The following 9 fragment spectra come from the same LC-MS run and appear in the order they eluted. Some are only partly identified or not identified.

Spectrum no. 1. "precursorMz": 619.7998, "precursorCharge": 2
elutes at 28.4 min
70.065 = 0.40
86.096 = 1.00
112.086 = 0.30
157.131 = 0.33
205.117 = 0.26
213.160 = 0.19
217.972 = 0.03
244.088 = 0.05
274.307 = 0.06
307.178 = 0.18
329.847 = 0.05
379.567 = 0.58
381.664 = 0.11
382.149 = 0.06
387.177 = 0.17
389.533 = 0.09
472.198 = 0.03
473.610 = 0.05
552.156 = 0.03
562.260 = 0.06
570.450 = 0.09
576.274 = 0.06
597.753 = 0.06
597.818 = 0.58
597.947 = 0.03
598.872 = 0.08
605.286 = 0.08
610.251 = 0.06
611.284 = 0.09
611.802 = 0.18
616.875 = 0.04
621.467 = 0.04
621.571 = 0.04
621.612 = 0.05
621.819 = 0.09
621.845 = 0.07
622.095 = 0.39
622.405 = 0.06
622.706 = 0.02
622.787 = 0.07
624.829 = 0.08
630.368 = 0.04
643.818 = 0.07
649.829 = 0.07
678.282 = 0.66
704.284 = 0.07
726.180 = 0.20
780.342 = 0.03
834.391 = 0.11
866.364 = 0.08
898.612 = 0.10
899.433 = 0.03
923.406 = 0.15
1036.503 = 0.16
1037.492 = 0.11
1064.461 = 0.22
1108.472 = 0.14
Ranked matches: unidentified

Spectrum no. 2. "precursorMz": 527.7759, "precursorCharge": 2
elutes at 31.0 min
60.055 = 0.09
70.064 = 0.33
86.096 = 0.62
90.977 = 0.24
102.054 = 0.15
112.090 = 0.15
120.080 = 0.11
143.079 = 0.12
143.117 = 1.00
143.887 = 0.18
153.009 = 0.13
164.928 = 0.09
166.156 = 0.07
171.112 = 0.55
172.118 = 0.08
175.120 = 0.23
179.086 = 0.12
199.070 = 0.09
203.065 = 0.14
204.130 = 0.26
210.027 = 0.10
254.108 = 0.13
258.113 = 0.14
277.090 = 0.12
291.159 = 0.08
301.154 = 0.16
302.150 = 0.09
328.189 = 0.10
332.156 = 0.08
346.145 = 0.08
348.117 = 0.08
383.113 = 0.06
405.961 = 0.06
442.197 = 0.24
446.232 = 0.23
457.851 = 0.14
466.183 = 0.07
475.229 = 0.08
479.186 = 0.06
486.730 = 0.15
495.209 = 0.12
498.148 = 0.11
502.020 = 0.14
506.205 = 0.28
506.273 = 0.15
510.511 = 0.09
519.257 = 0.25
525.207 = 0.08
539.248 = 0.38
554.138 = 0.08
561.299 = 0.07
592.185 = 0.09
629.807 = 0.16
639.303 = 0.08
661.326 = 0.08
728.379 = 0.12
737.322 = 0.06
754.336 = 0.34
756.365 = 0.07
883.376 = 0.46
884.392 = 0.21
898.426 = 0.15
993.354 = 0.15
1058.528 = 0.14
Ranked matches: unidentified

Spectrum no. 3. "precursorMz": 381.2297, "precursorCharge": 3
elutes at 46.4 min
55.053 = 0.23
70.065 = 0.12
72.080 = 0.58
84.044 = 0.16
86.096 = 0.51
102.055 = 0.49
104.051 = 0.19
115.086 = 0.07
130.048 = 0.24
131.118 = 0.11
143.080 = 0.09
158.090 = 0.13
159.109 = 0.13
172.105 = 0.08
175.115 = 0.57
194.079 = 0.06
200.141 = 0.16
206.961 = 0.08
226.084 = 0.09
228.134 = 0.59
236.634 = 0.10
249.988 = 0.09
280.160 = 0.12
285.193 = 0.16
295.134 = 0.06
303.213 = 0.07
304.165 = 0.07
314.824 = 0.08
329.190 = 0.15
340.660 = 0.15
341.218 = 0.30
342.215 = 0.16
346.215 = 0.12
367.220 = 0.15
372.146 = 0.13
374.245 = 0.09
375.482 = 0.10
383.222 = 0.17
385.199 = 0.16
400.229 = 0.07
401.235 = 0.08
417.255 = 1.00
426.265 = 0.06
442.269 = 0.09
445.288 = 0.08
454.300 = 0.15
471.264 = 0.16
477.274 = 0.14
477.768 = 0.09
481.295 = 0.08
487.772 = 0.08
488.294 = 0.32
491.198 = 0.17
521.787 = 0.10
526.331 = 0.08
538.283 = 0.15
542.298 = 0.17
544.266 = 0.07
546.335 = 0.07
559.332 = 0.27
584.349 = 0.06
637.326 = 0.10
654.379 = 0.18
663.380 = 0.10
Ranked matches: none found

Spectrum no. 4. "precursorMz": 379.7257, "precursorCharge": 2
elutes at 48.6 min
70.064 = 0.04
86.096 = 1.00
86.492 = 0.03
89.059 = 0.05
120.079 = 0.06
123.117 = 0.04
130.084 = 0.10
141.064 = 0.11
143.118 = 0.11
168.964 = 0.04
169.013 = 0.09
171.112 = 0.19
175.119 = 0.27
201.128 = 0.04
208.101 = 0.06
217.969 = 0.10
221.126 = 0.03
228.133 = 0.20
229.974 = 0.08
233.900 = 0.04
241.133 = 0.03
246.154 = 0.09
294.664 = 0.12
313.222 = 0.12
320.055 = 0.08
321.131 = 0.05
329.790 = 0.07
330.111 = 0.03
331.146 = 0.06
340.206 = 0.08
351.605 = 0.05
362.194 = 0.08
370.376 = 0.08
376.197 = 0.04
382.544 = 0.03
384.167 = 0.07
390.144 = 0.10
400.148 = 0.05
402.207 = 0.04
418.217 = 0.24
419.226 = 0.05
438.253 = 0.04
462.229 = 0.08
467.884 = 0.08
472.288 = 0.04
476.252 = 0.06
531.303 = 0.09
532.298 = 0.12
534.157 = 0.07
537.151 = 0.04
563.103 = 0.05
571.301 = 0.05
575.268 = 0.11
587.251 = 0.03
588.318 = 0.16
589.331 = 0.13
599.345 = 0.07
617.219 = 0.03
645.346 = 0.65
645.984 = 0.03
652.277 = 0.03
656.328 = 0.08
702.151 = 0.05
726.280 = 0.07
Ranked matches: none found

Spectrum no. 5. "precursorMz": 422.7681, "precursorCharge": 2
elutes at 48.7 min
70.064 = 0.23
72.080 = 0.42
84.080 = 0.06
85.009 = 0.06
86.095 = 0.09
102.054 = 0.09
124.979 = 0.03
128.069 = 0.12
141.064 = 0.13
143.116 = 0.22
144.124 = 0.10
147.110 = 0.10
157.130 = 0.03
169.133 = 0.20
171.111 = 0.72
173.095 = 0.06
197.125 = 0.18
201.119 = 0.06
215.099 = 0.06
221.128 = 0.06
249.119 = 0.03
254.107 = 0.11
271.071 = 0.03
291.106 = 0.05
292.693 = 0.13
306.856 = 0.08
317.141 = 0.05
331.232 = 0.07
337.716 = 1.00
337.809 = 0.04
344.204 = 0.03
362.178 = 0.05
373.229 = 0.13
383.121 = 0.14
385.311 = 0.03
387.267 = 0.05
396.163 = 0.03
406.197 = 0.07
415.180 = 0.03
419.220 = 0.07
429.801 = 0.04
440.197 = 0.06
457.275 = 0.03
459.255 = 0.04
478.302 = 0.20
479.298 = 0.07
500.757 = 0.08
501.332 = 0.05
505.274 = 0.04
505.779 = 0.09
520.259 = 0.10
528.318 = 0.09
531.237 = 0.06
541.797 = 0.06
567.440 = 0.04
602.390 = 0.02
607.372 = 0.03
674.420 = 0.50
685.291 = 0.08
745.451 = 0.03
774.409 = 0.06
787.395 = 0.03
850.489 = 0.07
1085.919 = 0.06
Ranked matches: no reliable match

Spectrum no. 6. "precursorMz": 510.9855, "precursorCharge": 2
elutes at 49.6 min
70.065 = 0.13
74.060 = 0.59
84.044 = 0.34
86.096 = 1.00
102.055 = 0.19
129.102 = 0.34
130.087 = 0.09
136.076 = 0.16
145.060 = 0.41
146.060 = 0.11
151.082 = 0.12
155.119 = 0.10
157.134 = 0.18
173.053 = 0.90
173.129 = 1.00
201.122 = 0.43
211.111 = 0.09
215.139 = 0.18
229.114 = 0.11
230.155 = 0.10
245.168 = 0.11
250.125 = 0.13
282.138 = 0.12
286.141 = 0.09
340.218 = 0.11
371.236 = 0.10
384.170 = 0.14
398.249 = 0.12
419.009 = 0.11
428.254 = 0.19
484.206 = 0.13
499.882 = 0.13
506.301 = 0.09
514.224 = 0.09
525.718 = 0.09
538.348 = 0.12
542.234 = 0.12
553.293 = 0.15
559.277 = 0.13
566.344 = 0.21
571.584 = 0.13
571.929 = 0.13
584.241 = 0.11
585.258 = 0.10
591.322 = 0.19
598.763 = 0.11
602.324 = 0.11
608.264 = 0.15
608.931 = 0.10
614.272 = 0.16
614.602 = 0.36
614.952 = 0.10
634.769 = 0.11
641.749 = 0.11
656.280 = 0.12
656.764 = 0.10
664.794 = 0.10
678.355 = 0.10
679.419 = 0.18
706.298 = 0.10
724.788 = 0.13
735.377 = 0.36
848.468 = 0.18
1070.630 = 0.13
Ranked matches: unidentified

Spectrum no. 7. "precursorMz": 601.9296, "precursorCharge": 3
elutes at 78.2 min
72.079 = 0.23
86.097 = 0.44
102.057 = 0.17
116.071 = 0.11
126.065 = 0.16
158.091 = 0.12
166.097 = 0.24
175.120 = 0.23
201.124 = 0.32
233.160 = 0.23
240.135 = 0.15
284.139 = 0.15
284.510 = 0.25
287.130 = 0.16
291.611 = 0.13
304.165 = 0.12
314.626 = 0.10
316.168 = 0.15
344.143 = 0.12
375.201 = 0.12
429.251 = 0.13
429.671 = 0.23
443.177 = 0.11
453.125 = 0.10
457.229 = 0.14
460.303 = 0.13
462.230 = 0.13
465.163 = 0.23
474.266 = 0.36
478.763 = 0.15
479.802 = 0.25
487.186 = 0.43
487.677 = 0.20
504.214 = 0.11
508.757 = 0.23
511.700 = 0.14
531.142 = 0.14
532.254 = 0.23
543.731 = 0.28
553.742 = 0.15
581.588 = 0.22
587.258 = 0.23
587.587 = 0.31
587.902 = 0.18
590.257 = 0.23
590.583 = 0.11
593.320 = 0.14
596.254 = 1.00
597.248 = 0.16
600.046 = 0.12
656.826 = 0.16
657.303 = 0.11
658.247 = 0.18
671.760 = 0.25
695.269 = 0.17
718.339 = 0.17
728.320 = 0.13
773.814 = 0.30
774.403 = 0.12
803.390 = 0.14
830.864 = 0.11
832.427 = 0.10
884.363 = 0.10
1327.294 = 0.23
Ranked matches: no confident match

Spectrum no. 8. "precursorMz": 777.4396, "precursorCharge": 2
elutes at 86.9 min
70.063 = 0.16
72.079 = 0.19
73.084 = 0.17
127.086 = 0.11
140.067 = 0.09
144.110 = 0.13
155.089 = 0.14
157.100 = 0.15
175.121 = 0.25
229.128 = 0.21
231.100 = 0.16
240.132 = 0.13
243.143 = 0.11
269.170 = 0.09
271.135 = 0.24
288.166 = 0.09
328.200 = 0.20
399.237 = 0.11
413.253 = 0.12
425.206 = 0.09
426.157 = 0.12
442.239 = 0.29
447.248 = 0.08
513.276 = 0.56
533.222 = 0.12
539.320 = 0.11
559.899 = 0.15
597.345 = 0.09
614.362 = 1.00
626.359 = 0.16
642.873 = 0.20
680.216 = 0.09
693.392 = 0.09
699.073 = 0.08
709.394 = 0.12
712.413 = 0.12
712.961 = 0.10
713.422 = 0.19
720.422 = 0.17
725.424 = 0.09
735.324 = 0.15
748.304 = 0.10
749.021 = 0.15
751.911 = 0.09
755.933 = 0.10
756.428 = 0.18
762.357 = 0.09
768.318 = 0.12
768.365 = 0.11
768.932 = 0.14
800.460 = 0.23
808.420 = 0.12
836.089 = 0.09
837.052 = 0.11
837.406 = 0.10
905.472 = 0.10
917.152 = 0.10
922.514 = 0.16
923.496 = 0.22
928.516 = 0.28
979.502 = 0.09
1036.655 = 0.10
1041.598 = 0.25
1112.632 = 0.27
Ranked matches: unknown

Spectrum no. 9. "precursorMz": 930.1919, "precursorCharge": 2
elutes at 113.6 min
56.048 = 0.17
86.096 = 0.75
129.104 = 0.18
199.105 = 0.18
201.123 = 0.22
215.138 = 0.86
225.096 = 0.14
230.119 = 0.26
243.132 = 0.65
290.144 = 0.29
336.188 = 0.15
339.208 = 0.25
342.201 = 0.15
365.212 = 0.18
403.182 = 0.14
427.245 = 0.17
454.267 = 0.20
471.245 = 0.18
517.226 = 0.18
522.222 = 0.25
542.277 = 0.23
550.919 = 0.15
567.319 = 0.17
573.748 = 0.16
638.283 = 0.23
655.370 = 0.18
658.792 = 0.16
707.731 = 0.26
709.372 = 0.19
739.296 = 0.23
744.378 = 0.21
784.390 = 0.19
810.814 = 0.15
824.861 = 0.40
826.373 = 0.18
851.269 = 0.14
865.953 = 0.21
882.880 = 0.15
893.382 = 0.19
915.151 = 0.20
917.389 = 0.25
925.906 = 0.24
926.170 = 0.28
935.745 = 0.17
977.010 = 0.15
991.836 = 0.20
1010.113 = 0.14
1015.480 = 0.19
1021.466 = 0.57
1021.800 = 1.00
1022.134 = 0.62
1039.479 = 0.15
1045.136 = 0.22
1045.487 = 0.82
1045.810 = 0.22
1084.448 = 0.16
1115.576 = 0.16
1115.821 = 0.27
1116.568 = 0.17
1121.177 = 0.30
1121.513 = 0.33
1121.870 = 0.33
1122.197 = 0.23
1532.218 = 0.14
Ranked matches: unassigned

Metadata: Sample from Haloferax mediterranei ATCC 33500. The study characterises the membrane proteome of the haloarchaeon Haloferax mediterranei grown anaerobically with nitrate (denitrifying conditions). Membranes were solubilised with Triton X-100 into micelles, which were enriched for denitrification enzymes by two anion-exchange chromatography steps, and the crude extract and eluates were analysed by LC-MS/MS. Enzyme used for proteolysis: trypsin. Which fragmentation method? CID.